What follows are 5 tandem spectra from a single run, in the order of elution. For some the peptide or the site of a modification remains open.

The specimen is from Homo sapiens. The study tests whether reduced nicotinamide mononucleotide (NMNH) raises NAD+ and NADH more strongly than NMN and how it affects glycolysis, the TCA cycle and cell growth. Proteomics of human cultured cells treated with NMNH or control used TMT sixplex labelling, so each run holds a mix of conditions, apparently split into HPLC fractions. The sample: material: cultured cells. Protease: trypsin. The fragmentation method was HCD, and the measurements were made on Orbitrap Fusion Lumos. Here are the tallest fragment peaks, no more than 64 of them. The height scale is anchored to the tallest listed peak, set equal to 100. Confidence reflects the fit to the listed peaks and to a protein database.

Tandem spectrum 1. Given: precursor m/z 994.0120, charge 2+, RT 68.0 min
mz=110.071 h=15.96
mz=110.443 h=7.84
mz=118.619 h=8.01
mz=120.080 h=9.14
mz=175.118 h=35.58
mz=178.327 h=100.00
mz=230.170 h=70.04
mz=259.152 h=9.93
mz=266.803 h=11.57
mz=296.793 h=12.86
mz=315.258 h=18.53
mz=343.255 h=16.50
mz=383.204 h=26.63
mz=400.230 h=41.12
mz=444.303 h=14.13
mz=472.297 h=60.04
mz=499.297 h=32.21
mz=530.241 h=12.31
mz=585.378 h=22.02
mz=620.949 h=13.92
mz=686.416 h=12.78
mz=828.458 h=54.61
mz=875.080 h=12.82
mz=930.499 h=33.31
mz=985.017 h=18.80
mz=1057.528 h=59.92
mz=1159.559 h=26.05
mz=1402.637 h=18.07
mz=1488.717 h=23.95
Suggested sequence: (tmt)-LEITEDGGDSIEVPGAR
Estimated confidence: 0.99
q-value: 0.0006; Organism: Homo sapiens; Specificity: one end was not made by the enzyme
Peak assignments:
mz=110.071 h=15.96 assignment=?
mz=110.443 h=7.84 assignment=?
mz=118.619 h=8.01 assignment=?
mz=120.080 h=9.14 assignment=?
mz=175.118 h=35.58 assignment=y1+
mz=178.327 h=100.00 assignment=?
mz=230.170 h=70.04 assignment=intact tag
mz=259.152 h=9.93 assignment=?
mz=266.803 h=11.57 assignment=?
mz=296.793 h=12.86 assignment=?
mz=315.258 h=18.53 assignment=a1+
mz=343.255 h=16.50 assignment=b1+
mz=383.204 h=26.63 assignment=y4-NH3+
mz=400.230 h=41.12 assignment=y4+
mz=444.303 h=14.13 assignment=a2+
mz=472.297 h=60.04 assignment=b2+
mz=499.297 h=32.21 assignment=y5+
mz=530.241 h=12.31 assignment=?
mz=585.378 h=22.02 assignment=b3+
mz=620.949 h=13.92 assignment=?
mz=686.416 h=12.78 assignment=b4+
mz=828.458 h=54.61 assignment=y8+
mz=875.080 h=12.82 assignment=?
mz=930.499 h=33.31 assignment=b6+
mz=985.017 h=18.80 assignment=precursor-H2O++
mz=1057.528 h=59.92 assignment=y11+
mz=1159.559 h=26.05 assignment=b9+
mz=1402.637 h=18.07 assignment=y14+
mz=1488.717 h=23.95 assignment=b12+

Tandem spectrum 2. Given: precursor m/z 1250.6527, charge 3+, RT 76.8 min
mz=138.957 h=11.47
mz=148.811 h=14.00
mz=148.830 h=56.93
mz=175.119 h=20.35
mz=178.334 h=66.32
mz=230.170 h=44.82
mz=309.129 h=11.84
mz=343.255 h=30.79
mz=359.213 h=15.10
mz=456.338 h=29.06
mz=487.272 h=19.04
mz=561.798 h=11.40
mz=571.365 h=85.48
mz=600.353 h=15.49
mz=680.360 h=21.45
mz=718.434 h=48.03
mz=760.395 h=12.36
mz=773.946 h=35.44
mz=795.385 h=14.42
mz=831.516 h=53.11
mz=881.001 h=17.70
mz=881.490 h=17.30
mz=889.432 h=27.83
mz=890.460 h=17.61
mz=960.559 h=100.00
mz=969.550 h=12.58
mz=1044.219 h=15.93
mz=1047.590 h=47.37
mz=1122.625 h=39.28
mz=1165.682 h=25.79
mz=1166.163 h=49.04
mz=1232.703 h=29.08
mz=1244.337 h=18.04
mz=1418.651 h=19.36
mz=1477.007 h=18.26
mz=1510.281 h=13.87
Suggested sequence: (tmt)-EQIC(cam)EVEEGDK(tmt)PDVDK(tmt)AVEAAQVAFQR picked at isotope +2
Estimated confidence: 0.85
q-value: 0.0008; Organism: Homo sapiens
Peak assignments:
mz=138.957 h=11.47 assignment=?
mz=148.811 h=14.00 assignment=?
mz=148.830 h=56.93 assignment=?
mz=175.119 h=20.35 assignment=y1+
mz=178.334 h=66.32 assignment=?
mz=230.170 h=44.82 assignment=intact tag
mz=309.129 h=11.84 assignment=?
mz=343.255 h=30.79 assignment=?
mz=359.213 h=15.10 assignment=b1+
mz=456.338 h=29.06 assignment=?
mz=487.272 h=19.04 assignment=b2+
mz=561.798 h=11.40 assignment=?
mz=571.365 h=85.48 assignment=?
mz=600.353 h=15.49 assignment=b3+
mz=680.360 h=21.45 assignment=?
mz=718.434 h=48.03 assignment=?
mz=760.395 h=12.36 assignment=b4+
mz=773.946 h=35.44 assignment=y12++
mz=795.385 h=14.42 assignment=?
mz=831.516 h=53.11 assignment=?
mz=881.001 h=17.70 assignment=y14++
mz=881.490 h=17.30 assignment=?
mz=889.432 h=27.83 assignment=b5+
mz=890.460 h=17.61 assignment=?
mz=960.559 h=100.00 assignment=?
mz=969.550 h=12.58 assignment=?
mz=1044.219 h=15.93 assignment=?
mz=1047.590 h=47.37 assignment=?
mz=1122.625 h=39.28 assignment=?
mz=1165.682 h=25.79 assignment=y17++
mz=1166.163 h=49.04 assignment=?
mz=1232.703 h=29.08 assignment=?
mz=1244.337 h=18.04 assignment=?
mz=1418.651 h=19.36 assignment=b10+
mz=1477.007 h=18.26 assignment=?
mz=1510.281 h=13.87 assignment=?

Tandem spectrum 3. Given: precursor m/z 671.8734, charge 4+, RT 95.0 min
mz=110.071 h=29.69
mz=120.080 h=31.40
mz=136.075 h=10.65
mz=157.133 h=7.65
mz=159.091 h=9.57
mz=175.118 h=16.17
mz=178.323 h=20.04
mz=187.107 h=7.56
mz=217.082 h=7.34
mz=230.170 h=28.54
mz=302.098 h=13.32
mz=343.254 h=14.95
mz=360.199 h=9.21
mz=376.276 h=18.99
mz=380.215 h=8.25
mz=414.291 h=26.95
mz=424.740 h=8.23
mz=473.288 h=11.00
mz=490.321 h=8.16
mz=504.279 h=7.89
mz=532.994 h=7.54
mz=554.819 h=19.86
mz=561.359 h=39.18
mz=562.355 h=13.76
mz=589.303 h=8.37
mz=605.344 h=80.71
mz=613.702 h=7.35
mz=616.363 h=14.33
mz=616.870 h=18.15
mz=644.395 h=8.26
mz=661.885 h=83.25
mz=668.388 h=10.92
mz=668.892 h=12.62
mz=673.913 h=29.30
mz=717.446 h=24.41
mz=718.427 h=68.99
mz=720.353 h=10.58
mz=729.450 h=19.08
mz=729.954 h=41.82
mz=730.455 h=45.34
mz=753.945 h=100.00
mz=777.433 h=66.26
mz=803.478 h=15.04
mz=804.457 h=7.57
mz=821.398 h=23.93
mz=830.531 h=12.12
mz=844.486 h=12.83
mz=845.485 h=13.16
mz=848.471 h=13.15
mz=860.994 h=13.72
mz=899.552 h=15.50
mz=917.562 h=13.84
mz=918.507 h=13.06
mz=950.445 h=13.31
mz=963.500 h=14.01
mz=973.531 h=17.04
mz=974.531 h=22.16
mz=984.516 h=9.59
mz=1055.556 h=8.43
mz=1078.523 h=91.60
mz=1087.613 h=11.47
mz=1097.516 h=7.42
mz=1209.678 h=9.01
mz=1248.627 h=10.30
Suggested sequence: (tmt)-IAFTDADDVAILTYVK(tmt)ENAR picked at isotope +1
Estimated confidence: 0.99
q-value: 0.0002; Organism: Homo sapiens
Peak assignments:
mz=110.071 h=29.69 assignment=?
mz=120.080 h=31.40 assignment=immonium F
mz=136.075 h=10.65 assignment=immonium Y
mz=157.133 h=7.65 assignment=?
mz=159.091 h=9.57 assignment=?
mz=175.118 h=16.17 assignment=y1+
mz=178.323 h=20.04 assignment=?
mz=187.107 h=7.56 assignment=?
mz=217.082 h=7.34 assignment=TD internal
mz=230.170 h=28.54 assignment=intact tag
mz=302.098 h=13.32 assignment=DAD internal
mz=343.254 h=14.95 assignment=b1+
mz=360.199 h=9.21 assignment=y3+
mz=376.276 h=18.99 assignment=?
mz=380.215 h=8.25 assignment=?
mz=414.291 h=26.95 assignment=b2+
mz=424.740 h=8.23 assignment=?
mz=473.288 h=11.00 assignment=y6++
mz=490.321 h=8.16 assignment=?
mz=504.279 h=7.89 assignment=?
mz=532.994 h=7.54 assignment=?
mz=554.819 h=19.86 assignment=y7++
mz=561.359 h=39.18 assignment=b3+
mz=562.355 h=13.76 assignment=?
mz=589.303 h=8.37 assignment=?
mz=605.344 h=80.71 assignment=y8++
mz=613.702 h=7.35 assignment=?
mz=616.363 h=14.33 assignment=?
mz=616.870 h=18.15 assignment=?
mz=644.395 h=8.26 assignment=b4-H2O+
mz=661.885 h=83.25 assignment=y9++
mz=668.388 h=10.92 assignment=?
mz=668.892 h=12.62 assignment=?
mz=673.913 h=29.30 assignment=?
mz=717.446 h=24.41 assignment=?
mz=718.427 h=68.99 assignment=y10++
mz=720.353 h=10.58 assignment=?
mz=729.450 h=19.08 assignment=?
mz=729.954 h=41.82 assignment=?
mz=730.455 h=45.34 assignment=?
mz=753.945 h=100.00 assignment=y11++
mz=777.433 h=66.26 assignment=b5+
mz=803.478 h=15.04 assignment=y12++
mz=804.457 h=7.57 assignment=?
mz=821.398 h=23.93 assignment=?
mz=830.531 h=12.12 assignment=?
mz=844.486 h=12.83 assignment=?
mz=845.485 h=13.16 assignment=?
mz=848.471 h=13.15 assignment=b6+
mz=860.994 h=13.72 assignment=y13++
mz=899.552 h=15.50 assignment=?
mz=917.562 h=13.84 assignment=?
mz=918.507 h=13.06 assignment=y14++
mz=950.445 h=13.31 assignment=?
mz=963.500 h=14.01 assignment=b7+
mz=973.531 h=17.04 assignment=?
mz=974.531 h=22.16 assignment=?
mz=984.516 h=9.59 assignment=?
mz=1055.556 h=8.43 assignment=?
mz=1078.523 h=91.60 assignment=b8+
mz=1087.613 h=11.47 assignment=?
mz=1097.516 h=7.42 assignment=?
mz=1209.678 h=9.01 assignment=y8+
mz=1248.627 h=10.30 assignment=b10+

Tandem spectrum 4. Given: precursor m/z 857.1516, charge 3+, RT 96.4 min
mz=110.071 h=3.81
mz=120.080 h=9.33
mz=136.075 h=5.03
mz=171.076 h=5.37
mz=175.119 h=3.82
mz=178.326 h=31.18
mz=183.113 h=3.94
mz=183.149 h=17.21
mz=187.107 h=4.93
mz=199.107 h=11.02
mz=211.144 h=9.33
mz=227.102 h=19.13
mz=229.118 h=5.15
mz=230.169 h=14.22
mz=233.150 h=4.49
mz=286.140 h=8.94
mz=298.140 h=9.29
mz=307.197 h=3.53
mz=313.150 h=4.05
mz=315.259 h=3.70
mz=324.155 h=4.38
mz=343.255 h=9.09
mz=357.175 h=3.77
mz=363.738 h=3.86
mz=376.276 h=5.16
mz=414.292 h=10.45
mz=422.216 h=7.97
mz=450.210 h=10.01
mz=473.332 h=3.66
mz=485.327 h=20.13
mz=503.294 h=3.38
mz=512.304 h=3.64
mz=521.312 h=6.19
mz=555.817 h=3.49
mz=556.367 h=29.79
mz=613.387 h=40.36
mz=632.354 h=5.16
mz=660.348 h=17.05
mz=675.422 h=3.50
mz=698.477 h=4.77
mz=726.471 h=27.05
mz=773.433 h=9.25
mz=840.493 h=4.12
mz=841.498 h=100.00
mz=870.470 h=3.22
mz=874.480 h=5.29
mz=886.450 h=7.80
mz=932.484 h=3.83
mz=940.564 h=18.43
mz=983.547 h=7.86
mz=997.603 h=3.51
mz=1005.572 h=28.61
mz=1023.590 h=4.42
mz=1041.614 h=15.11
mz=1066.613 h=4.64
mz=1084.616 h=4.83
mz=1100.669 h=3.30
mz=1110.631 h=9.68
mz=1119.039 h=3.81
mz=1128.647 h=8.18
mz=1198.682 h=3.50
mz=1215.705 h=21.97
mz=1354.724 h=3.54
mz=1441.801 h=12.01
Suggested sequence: (tmt)-IAAAGLDVTSPEPLPTNHPLLTL
Estimated confidence: 0.99
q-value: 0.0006; Organism: Homo sapiens; Specificity: one end was not made by the enzyme
Peak assignments:
mz=110.071 h=3.81 assignment=immonium H
mz=120.080 h=9.33 assignment=?
mz=136.075 h=5.03 assignment=?
mz=171.076 h=5.37 assignment=?
mz=175.119 h=3.82 assignment=?
mz=178.326 h=31.18 assignment=?
mz=183.113 h=3.94 assignment=?
mz=183.149 h=17.21 assignment=PL-CO internal
mz=187.107 h=4.93 assignment=?
mz=199.107 h=11.02 assignment=PT internal
mz=211.144 h=9.33 assignment=PL internal
mz=227.102 h=19.13 assignment=PE internal
mz=229.118 h=5.15 assignment=LD internal
mz=230.169 h=14.22 assignment=intact tag
mz=233.150 h=4.49 assignment=y2+
mz=286.140 h=8.94 assignment=GLD internal
mz=298.140 h=9.29 assignment=?
mz=307.197 h=3.53 assignment=?
mz=313.150 h=4.05 assignment=PTN internal
mz=315.259 h=3.70 assignment=a1+
mz=324.155 h=4.38 assignment=PEP internal
mz=343.255 h=9.09 assignment=b1+
mz=357.175 h=3.77 assignment=AGLD internal
mz=363.738 h=3.86 assignment=?
mz=376.276 h=5.16 assignment=?
mz=414.292 h=10.45 assignment=b2+
mz=422.216 h=7.97 assignment=?
mz=450.210 h=10.01 assignment=PTNH internal
mz=473.332 h=3.66 assignment=?
mz=485.327 h=20.13 assignment=b3+
mz=503.294 h=3.38 assignment=y9++
mz=512.304 h=3.64 assignment=?
mz=521.312 h=6.19 assignment=?
mz=555.817 h=3.49 assignment=?
mz=556.367 h=29.79 assignment=b4+
mz=613.387 h=40.36 assignment=b5+
mz=632.354 h=5.16 assignment=?
mz=660.348 h=17.05 assignment=PLPTNH internal
mz=675.422 h=3.50 assignment=y6-H2O+
mz=698.477 h=4.77 assignment=a6+
mz=726.471 h=27.05 assignment=b6+
mz=773.433 h=9.25 assignment=?
mz=840.493 h=4.12 assignment=?
mz=841.498 h=100.00 assignment=b7+
mz=870.470 h=3.22 assignment=?
mz=874.480 h=5.29 assignment=?
mz=886.450 h=7.80 assignment=?
mz=932.484 h=3.83 assignment=?
mz=940.564 h=18.43 assignment=b8+
mz=983.547 h=7.86 assignment=?
mz=997.603 h=3.51 assignment=?
mz=1005.572 h=28.61 assignment=y9+
mz=1023.590 h=4.42 assignment=b9-H2O+
mz=1041.614 h=15.11 assignment=b9+
mz=1066.613 h=4.64 assignment=?
mz=1084.616 h=4.83 assignment=?
mz=1100.669 h=3.30 assignment=?
mz=1110.631 h=9.68 assignment=b10-H2O+
mz=1119.039 h=3.81 assignment=?
mz=1128.647 h=8.18 assignment=b10+
mz=1198.682 h=3.50 assignment=y11-NH3+
mz=1215.705 h=21.97 assignment=y11+
mz=1354.724 h=3.54 assignment=b12+
mz=1441.801 h=12.01 assignment=y13+

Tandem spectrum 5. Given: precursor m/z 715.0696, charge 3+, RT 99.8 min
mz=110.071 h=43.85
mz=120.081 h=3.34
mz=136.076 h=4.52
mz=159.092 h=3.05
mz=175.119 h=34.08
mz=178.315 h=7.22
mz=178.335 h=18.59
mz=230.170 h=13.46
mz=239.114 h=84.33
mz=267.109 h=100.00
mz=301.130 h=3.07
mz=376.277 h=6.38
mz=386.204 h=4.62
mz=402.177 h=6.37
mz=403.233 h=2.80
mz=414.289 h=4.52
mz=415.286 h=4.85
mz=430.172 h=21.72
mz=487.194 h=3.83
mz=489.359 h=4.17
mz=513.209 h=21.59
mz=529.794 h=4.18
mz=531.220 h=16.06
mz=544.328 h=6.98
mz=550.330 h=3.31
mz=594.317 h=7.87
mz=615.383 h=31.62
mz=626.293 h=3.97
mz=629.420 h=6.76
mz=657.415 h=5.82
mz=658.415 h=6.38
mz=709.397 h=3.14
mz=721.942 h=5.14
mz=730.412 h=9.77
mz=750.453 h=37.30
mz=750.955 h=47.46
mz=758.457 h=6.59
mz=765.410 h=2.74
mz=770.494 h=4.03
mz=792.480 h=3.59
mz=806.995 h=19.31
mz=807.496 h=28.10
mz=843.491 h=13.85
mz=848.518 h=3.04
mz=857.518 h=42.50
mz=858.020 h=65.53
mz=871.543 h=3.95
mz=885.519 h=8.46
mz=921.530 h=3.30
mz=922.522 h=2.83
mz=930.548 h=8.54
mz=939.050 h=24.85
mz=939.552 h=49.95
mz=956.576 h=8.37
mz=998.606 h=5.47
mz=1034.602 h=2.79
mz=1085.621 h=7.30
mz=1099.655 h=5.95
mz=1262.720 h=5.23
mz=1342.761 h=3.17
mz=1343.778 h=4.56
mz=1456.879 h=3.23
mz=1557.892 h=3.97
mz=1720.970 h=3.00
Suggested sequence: (tmt)-GHYTIGK(lac)EIIDLVLDR
Estimated confidence: 0.70
Peak assignments:
mz=110.071 h=43.85 assignment=immonium H
mz=120.081 h=3.34 assignment=?
mz=136.076 h=4.52 assignment=immonium Y
mz=159.092 h=3.05 assignment=?
mz=175.119 h=34.08 assignment=y1+
mz=178.315 h=7.22 assignment=?
mz=178.335 h=18.59 assignment=?
mz=230.170 h=13.46 assignment=intact tag
mz=239.114 h=84.33 assignment=?
mz=267.109 h=100.00 assignment=?
mz=301.130 h=3.07 assignment=?
mz=376.277 h=6.38 assignment=?
mz=386.204 h=4.62 assignment=y3-NH3+
mz=402.177 h=6.37 assignment=HYT internal
mz=403.233 h=2.80 assignment=y3+
mz=414.289 h=4.52 assignment=?
mz=415.286 h=4.85 assignment=?
mz=430.172 h=21.72 assignment=?
mz=487.194 h=3.83 assignment=?
mz=489.359 h=4.17 assignment=?
mz=513.209 h=21.59 assignment=?
mz=529.794 h=4.18 assignment=b7++
mz=531.220 h=16.06 assignment=?
mz=544.328 h=6.98 assignment=?
mz=550.330 h=3.31 assignment=?
mz=594.317 h=7.87 assignment=b8++
mz=615.383 h=31.62 assignment=y5+
mz=626.293 h=3.97 assignment=?
mz=629.420 h=6.76 assignment=?
mz=657.415 h=5.82 assignment=?
mz=658.415 h=6.38 assignment=?
mz=709.397 h=3.14 assignment=precursor-NH3+++
mz=721.942 h=5.14 assignment=?
mz=730.412 h=9.77 assignment=y6+
mz=750.453 h=37.30 assignment=?
mz=750.955 h=47.46 assignment=?
mz=758.457 h=6.59 assignment=?
mz=765.410 h=2.74 assignment=?
mz=770.494 h=4.03 assignment=?
mz=792.480 h=3.59 assignment=?
mz=806.995 h=19.31 assignment=?
mz=807.496 h=28.10 assignment=?
mz=843.491 h=13.85 assignment=y7+
mz=848.518 h=3.04 assignment=?
mz=857.518 h=42.50 assignment=?
mz=858.020 h=65.53 assignment=?
mz=871.543 h=3.95 assignment=?
mz=885.519 h=8.46 assignment=?
mz=921.530 h=3.30 assignment=?
mz=922.522 h=2.83 assignment=?
mz=930.548 h=8.54 assignment=?
mz=939.050 h=24.85 assignment=?
mz=939.552 h=49.95 assignment=y8-NH3+
mz=956.576 h=8.37 assignment=y8+
mz=998.606 h=5.47 assignment=?
mz=1034.602 h=2.79 assignment=?
mz=1085.621 h=7.30 assignment=y9+
mz=1099.655 h=5.95 assignment=?
mz=1262.720 h=5.23 assignment=?
mz=1342.761 h=3.17 assignment=y11+
mz=1343.778 h=4.56 assignment=?
mz=1456.879 h=3.23 assignment=?
mz=1557.892 h=3.97 assignment=?
mz=1720.970 h=3.00 assignment=?